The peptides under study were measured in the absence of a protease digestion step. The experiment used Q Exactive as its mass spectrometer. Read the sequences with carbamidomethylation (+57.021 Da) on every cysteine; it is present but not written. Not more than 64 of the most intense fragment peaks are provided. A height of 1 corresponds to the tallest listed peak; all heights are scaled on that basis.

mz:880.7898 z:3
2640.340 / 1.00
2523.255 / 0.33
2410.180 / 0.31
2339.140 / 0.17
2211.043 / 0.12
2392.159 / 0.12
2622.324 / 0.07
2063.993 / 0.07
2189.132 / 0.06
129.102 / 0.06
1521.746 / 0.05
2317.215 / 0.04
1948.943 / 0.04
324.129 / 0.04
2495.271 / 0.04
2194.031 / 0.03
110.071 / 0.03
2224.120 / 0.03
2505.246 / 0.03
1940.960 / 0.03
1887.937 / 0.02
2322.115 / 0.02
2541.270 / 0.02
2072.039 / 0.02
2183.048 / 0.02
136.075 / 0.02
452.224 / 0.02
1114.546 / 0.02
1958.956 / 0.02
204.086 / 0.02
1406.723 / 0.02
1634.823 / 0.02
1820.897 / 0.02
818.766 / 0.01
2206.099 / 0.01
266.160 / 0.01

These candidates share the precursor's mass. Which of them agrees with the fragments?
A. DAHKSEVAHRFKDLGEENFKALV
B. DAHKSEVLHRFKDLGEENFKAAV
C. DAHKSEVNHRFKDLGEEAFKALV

Which one? A, DAHKSEVAHRFKDLGEENFKALV. The b and y ion matches total 13 for A, 5 for B and 9 for C.

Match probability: 0.99
Marked peaks: 2640.340 (precursor) | 2523.255 (b22) | 2410.180 (b21) | 2339.140 (b20) | 2211.043 (b19) | 2392.159 (b21-H2O) | 2063.993 (b18) | 2189.132 (y19) | 1521.746 (b13) | 2317.215 (y20) | 324.129 (b3) | 2495.271 (a22) | 2194.031 (b19-NH3) | 110.071 (immonium H) | 2505.246 (b22-H2O) | 2322.115 (b20-NH3) | 2183.048 (a19) | 452.224 (b4) | 1406.723 (b12) | 1634.823 (b14) | 1820.897 (b16) | 818.766 (y21^3) | 266.160 (int(HK))